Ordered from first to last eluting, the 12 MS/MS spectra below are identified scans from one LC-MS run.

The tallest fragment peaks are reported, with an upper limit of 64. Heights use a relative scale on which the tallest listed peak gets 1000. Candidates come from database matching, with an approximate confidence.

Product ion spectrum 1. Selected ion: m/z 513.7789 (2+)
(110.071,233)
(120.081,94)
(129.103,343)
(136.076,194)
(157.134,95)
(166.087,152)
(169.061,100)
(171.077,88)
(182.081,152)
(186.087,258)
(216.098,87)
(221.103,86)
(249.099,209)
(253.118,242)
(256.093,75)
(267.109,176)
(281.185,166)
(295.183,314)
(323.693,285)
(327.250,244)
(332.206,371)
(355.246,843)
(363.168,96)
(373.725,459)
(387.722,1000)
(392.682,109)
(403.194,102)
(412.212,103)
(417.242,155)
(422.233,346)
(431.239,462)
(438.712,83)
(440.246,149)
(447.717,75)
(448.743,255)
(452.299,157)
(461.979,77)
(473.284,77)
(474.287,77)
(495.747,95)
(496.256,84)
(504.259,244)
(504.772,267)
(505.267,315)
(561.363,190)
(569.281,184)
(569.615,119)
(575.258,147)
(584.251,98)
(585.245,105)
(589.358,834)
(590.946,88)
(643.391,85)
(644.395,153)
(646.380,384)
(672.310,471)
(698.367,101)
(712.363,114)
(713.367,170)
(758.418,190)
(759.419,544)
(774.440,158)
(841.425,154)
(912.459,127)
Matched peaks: b7(2+) at 387.722, b3 at 355.246, b5 at 589.358, y6 at 672.310, b8(2+) at 431.239, b6 at 646.380, b8-H2O(2+) at 422.233, prec-NH3(2+) at 505.267, b5(2+) at 295.183, b6(2+) at 323.693, prec-H2O(2+) at 504.772, int(GQ) at 186.087, a3 at 327.250, y2 at 253.118, Imm-H at 110.071, a5 at 561.363, b7 at 774.440, b4 at 452.299, y1 at 166.087, y5 at 575.258, y3-H2O at 363.168, Imm-F at 120.081, int(QS) at 216.098
Best candidate: RVVPHGQSF (confidence 99%)
Precursor error: +2.5 ppm
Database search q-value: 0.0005
Organism: Homo sapiens

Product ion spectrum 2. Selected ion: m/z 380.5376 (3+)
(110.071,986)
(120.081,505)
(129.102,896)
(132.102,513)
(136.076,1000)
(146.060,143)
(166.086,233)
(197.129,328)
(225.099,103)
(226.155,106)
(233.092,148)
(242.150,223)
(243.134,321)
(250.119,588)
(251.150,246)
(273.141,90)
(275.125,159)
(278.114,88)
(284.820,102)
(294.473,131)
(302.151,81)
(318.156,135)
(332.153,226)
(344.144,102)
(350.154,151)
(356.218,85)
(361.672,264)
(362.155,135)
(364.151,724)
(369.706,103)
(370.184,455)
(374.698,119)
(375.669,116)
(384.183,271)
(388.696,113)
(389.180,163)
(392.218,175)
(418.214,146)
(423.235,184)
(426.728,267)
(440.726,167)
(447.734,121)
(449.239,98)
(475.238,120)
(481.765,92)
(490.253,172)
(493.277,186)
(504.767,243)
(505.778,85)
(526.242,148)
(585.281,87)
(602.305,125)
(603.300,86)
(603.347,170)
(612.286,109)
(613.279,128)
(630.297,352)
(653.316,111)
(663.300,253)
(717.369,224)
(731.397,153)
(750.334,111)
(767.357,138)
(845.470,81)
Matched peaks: Imm-Y at 136.076, Imm-H at 110.071, a2 at 250.119, y1 at 132.102, b5 at 630.297, y2-NH3 at 243.134, b6(2+) at 384.183, int(HL) at 251.150, y8-NH3(2+) at 504.767, y6-NH3 at 717.369, y2-H2O at 242.150, y4-NH3 at 493.277, y7-NH3(2+) at 423.235, int(KSHH) at 490.253, b7(2+) at 440.726, b3-NH3 at 389.180, int(HH) at 275.125, b6 at 767.357, int(SHH) at 362.155, b5-NH3 at 613.279, a5 at 602.305, int(SHHL) at 475.238, b6-NH3(2+) at 375.669, b6-NH3 at 750.334, b5-H2O at 612.286, int(SH) at 225.099, int(SHH-H2O) at 344.144, b2 at 278.114, y3-NH3 at 356.218, y7-NH3 at 845.470
Best candidate: NYKSHHLQL (confidence 99%)
Precursor error: +2.3 ppm
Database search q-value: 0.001
Organism: Homo sapiens

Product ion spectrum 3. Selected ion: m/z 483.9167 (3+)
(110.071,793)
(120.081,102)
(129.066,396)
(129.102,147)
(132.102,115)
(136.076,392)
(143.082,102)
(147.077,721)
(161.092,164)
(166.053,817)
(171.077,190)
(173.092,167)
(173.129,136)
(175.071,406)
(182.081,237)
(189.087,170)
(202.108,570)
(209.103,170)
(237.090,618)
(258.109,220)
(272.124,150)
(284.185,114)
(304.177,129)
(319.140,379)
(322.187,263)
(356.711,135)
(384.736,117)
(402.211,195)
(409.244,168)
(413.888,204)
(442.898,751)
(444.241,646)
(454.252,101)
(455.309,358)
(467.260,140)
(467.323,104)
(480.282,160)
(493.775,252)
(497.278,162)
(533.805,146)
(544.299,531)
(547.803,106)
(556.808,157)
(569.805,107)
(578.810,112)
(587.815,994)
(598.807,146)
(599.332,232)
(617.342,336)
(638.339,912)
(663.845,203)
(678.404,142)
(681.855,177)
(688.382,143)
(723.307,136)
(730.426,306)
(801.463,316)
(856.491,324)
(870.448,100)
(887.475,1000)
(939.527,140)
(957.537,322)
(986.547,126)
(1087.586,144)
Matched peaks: y7 at 887.475, y10(2+) at 587.815, y11(2+) at 638.339, Imm-H at 110.071, a2 at 147.077, y7(2+) at 444.241, y9(2+) at 544.299, b2 at 175.071, Imm-Y at 136.076, y2 at 319.140, y8(2+) at 493.775, y1 at 182.081, b3-H2O at 258.109, int(ST-H2O) at 171.077, y12(2+) at 681.855, int(ST) at 189.087, int(ST-CO) at 161.092, y9 at 1087.586, y8 at 986.547, y10-H2O(2+) at 578.810, y7-NH3 at 870.448
Best candidate: SSTSTVPRITTHY (confidence 99%)
Precursor error: +1.6 ppm
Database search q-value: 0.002
Organism: Homo sapiens

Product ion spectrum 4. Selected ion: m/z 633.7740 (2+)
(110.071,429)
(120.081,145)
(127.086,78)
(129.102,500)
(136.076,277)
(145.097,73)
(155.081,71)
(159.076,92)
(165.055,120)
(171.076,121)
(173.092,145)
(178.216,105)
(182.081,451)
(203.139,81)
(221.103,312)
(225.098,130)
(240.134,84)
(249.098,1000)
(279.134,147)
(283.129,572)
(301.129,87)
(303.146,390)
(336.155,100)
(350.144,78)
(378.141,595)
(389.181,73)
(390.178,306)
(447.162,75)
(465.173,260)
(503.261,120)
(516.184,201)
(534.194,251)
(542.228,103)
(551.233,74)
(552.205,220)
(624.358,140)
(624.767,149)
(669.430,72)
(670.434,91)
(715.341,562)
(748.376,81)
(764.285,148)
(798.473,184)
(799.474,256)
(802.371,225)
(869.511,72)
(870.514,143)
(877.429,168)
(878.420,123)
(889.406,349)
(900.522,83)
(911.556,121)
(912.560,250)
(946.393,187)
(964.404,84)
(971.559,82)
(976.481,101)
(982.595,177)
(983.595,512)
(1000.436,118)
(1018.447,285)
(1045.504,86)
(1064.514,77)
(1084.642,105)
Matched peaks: b2 at 249.098, b3 at 378.141, y6 at 715.341, Imm-H at 110.071, y2 at 303.146, y8 at 889.406, a2 at 221.103, y3 at 390.178, y9 at 1018.447, b4 at 465.173, b5-H2O at 534.194, y7 at 802.371, b5 at 552.205, b9-H2O at 946.393, prec-H2O(2+) at 624.767, b7 at 764.285, Imm-F at 120.081, int(SH) at 225.098, y4 at 503.261, y9-H2O at 1000.436, b10-H2O(2+) at 542.228, b9 at 964.404, a3 at 350.144, b4-H2O at 447.162, b10(2+) at 551.233
Best candidate: (pyro)-QHESSPDISHF (confidence 99%)
Precursor error: +1.7 ppm
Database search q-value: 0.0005
Organism: Homo sapiens
Probably mixed in: KVKLEAEIATY (2+), giving y1 at 182.081, y2 at 283.129, b6 at 669.430, b7 at 798.473, b8 at 911.556, b9 at 982.595

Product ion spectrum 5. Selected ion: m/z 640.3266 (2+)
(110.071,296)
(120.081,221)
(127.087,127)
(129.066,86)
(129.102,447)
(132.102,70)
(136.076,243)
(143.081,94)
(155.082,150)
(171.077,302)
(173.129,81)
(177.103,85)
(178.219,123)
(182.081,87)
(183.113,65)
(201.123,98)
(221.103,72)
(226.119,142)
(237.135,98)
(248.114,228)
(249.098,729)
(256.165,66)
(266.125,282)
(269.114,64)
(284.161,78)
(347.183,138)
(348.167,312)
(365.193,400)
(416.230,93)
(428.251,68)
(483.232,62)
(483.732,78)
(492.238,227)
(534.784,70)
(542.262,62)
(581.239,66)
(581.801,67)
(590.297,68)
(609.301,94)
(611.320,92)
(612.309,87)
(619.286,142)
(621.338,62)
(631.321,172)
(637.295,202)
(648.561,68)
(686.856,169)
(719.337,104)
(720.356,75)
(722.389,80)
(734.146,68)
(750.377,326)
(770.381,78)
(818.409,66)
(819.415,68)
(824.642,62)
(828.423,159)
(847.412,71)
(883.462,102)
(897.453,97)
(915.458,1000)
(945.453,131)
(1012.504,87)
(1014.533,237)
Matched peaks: y8 at 915.458, b2-NH3 at 249.098, b3 at 365.193, b3-NH3 at 348.167, Imm-H at 110.071, b2 at 266.125, y9 at 1014.533, b2-H2O at 248.114, b9-H2O(2+) at 492.238, Imm-F at 120.081, int(PVESSH) at 637.295, prec-H2O(2+) at 631.321, b3-H2O at 347.183, y6 at 719.337, int(HV) at 237.135, y8-H2O at 897.453, y3 at 416.230, y7 13C at 819.415, y5 at 590.297, y7 at 818.409
Best candidate: QHVPVESSHLF (confidence 99%)
Precursor error: +2.3 ppm
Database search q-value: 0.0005
Organism: Homo sapiens

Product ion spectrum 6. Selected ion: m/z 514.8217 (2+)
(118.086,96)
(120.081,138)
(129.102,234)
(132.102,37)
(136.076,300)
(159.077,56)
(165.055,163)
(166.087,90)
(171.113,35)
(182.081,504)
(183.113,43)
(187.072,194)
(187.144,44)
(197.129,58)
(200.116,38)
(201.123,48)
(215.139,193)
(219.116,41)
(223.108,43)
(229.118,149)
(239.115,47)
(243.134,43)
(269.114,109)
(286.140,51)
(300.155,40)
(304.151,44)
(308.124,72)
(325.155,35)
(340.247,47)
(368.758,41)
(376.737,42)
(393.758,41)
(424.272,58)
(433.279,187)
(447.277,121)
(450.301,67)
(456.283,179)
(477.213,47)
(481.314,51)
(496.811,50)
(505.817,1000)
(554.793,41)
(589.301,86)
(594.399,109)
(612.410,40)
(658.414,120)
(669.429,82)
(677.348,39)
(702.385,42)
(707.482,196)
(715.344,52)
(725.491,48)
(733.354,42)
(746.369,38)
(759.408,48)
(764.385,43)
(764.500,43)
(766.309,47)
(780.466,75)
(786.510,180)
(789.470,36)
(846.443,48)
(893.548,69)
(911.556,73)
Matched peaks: prec-H2O(2+) at 505.817, b6-H2O at 707.482, int(GE) at 187.072, a2 at 215.139, y7 at 786.510, b8(2+) at 456.283, y2-H2O at 229.118, b8-H2O(2+) at 447.277, y6 at 658.414, b5-H2O at 594.399, y1 at 118.086, b8 at 911.556, b8-H2O at 893.548, y8(2+) at 450.301, int(GE-CO) at 159.077, y3-H2O at 286.140, b4-H2O at 481.314, b6 at 725.491, y3 at 304.151, b2 at 243.134, b7-H2O at 764.500, y7(2+) at 393.758, int(IGE) at 300.155, b5 at 612.410, int(IG) at 171.113
Best candidate: ELKKLIGEV (confidence 99%)
Precursor error: +1.1 ppm
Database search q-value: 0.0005
Organism: Homo sapiens

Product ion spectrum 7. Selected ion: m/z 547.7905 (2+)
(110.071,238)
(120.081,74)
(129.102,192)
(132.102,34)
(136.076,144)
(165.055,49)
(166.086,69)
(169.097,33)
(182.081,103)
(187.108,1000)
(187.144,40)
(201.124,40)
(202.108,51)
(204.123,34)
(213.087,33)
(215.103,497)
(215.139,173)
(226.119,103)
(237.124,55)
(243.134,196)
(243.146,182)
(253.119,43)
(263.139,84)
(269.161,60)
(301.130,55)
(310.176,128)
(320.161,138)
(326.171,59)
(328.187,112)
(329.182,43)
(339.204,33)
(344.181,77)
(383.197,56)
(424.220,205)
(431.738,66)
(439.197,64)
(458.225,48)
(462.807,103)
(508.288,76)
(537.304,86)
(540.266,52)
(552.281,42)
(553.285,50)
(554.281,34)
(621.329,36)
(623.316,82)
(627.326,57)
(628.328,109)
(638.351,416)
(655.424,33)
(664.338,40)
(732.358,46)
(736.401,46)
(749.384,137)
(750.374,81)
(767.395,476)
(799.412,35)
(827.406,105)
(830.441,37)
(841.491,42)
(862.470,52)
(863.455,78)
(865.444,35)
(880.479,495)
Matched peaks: a2 at 187.108, b2 at 215.103, y7 at 880.479, y6 at 767.395, y5 at 638.351, y3 at 424.220, int(IE) at 243.134, int(NK) at 243.146, int(TI) at 215.139, Imm-Y at 136.076, y6-H2O at 749.384, y2 at 310.176, b3 at 328.187, y1 at 182.081, y4 at 537.304, y6-NH3 at 750.374, y7-NH3 at 863.455, int(IET) at 344.181, y7-H2O(2+) at 431.738, int(IET-H2O) at 326.171, y7-H2O at 862.470, b5-H2O at 540.266, int(ETIN) at 458.225, int(TIN) at 329.182, int(TI-CO) at 187.144, y5-NH3 at 621.329
Best candidate: DVIETINKY (confidence 99%)
Precursor error: +0.8 ppm
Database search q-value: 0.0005
Organism: Homo sapiens

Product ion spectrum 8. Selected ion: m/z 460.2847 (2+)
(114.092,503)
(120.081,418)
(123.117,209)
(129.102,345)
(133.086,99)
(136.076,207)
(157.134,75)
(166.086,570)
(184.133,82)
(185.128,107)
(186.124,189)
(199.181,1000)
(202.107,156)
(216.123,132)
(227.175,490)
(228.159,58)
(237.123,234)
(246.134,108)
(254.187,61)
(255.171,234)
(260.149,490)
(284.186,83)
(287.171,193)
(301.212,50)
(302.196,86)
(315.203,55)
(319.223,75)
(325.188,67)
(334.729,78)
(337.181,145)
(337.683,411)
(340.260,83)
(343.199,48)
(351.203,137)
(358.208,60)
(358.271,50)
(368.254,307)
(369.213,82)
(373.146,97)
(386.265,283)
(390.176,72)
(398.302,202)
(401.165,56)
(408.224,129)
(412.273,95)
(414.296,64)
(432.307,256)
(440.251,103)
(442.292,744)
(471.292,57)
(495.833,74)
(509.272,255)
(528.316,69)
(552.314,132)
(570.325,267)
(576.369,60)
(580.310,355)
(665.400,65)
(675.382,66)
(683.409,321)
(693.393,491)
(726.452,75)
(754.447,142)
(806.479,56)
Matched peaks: a2 at 199.181, y1 at 166.086, y7 at 693.393, b2 at 227.175, Imm-F at 120.081, y6 at 580.310, y5 at 509.272, int(TGK) at 287.171, y3 at 351.203, y4 at 408.224, y5-H2O(2+) at 246.134, b3 at 340.260, y7-H2O at 675.382, int(ATGK) at 358.208, y8 at 806.479, int(IATG) at 343.199
Best candidate: IIIATGKGF (confidence 99%)
Precursor error: +1.1 ppm
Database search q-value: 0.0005
Organism: Homo sapiens
Probably mixed in: KVSPGTLAF (2+), giving y2 at 237.123, b3 at 315.203, b6 at 570.325, b7 at 683.409, b8 at 754.447

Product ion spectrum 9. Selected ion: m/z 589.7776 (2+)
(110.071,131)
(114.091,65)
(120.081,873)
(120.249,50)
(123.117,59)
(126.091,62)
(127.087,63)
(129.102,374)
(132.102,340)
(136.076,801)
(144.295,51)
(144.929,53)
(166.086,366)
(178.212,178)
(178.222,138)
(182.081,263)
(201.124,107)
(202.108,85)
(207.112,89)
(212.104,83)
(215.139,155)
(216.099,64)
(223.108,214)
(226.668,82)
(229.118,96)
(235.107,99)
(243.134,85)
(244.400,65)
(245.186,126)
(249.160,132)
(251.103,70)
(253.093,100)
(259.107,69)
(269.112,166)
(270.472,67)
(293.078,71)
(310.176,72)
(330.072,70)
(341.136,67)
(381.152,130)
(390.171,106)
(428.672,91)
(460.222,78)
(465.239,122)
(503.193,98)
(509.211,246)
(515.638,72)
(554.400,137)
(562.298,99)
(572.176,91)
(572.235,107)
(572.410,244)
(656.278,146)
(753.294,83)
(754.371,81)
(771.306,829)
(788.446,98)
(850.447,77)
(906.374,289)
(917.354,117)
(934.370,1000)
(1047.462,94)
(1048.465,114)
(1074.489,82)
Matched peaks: b7 at 934.370, Imm-F at 120.081, b6 at 771.306, Imm-Y at 136.076, y1 at 132.102, a7 at 906.374, b4 at 509.211, b5 at 656.278, Imm-H at 110.071, b3 at 381.152, y2 at 245.186, b8 13C at 1048.465, b2 at 253.093, b8 at 1047.462, b6-H2O at 753.294, y1-H2O at 114.091
Best candidate: DHQQFDYII (confidence 99%)
Precursor error: +0.2 ppm
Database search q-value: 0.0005
Organism: Homo sapiens

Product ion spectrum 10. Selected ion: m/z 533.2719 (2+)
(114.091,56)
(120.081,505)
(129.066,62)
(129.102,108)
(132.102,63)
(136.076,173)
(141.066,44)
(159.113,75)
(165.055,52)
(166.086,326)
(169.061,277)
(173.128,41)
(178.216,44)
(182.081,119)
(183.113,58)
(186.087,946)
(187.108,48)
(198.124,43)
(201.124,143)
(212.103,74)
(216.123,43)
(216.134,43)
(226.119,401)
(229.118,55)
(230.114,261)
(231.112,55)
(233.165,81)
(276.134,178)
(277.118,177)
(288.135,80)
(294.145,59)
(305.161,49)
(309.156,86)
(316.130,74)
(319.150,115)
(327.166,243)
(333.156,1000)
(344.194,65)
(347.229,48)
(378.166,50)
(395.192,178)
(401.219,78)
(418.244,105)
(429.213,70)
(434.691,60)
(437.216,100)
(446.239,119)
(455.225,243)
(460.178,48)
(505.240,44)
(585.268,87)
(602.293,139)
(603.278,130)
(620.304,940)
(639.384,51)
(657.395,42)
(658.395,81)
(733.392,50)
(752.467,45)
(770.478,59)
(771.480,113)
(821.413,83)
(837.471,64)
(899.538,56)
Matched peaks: b3 at 333.156, b2 at 186.087, y5 at 620.304, Imm-F at 120.081, int(PQ) at 226.119, y1 at 166.086, b2-NH3 at 169.061, int(QT) at 230.114, int(PQT) at 327.166, int(PQTQ) at 455.225, y2-H2O at 276.134, y3 at 395.192, y2-NH3 at 277.118, y5-H2O at 602.293, y5-NH3 at 603.278, b4 at 446.239, a4 at 418.244, int(PQT-H2O) at 309.156, int(QT-H2O) at 212.103, b3-NH3 at 316.130, b4-NH3 at 429.213, y2 at 294.145, y3-NH3 at 378.166, y6 at 733.392, a3 at 305.161, y4-H2O at 505.240, int(PQ-CO) at 198.124
Best candidate: GQFLPQTQF (confidence 99%)
Precursor error: +0.1 ppm
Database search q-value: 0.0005
Organism: Homo sapiens

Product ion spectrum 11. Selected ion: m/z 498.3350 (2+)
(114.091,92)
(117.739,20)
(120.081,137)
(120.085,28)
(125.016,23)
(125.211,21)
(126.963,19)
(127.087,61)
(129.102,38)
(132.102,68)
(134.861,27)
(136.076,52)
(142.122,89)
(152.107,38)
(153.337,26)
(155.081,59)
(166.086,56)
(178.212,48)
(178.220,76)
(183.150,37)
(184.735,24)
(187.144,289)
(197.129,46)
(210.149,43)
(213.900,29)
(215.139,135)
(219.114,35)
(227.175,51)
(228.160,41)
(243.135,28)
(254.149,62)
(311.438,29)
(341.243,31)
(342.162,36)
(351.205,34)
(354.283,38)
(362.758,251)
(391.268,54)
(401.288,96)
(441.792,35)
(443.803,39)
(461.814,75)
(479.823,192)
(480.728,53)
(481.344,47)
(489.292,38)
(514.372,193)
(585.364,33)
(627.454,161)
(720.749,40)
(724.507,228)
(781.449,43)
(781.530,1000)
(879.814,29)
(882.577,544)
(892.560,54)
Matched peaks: y7 at 781.530, y8 at 882.577, a2 at 187.144, y6(2+) at 362.758, y6 at 724.507, y4 at 514.372, y5 at 627.454, b2 at 215.139, y3 at 401.288, y1-H2O at 114.091, y1 at 132.102, b3-H2O at 254.149, int(GP-CO) at 127.087, int(GP) at 155.081, y7(2+) at 391.268, y2-H2O at 227.175, b2-H2O at 197.129, y8(2+) at 441.792, b4-H2O at 351.205
Best candidate: ITGPLIRIL (confidence 99%)
Precursor error: +1.6 ppm
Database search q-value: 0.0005
Organism: Homo sapiens

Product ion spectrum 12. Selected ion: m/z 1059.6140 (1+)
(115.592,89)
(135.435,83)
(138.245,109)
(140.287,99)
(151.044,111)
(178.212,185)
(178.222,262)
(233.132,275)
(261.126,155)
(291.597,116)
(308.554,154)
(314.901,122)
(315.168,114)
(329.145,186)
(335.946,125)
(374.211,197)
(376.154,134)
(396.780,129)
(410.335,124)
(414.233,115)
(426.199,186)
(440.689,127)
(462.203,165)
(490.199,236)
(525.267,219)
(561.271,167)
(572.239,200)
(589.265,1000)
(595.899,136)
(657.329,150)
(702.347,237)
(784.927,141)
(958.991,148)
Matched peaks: b5 at 589.265, a2 at 233.132, b6 at 702.347, b4 at 490.199, b5-CH4SO at 525.267, b5-NH3 at 572.239, b4-CH4SO at 426.199, int(DNV) at 329.145, a5 at 561.271, a4 at 462.203, b2 at 261.126, b3 at 376.154
Best candidate: M(ox)IDNVILLI (confidence 99%)
Precursor error: +2.0 ppm
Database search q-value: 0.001
Organism: Homo sapiens

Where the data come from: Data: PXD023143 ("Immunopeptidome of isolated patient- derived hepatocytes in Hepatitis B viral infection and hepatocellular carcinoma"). Organism of origin: Homo sapiens. Sample details: extract: HLA-I bound peptides (immunoprecipitation). There was no protease digestion in this experiment. Instrument: Orbitrap Fusion Lumos, HCD.